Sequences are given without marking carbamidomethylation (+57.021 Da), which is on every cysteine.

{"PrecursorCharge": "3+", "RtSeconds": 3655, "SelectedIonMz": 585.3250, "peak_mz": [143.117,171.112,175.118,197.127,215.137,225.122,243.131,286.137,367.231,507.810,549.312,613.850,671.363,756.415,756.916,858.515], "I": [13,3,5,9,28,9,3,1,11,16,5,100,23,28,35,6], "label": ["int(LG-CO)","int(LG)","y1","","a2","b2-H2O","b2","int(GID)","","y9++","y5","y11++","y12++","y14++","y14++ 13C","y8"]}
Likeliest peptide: ELGIDPN[Deamidated]RPIVAFVGR
Confidence in the match: fairly high
Modifications: deamidation on N7
Cleavages seen: 7 of 15
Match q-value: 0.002

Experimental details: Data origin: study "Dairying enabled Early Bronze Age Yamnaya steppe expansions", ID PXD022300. The sample: organism: Homo sapiens; material: dental calculus (ancient). Peptides were generated by digestion with trypsin. Instrument | Q Exactive HF.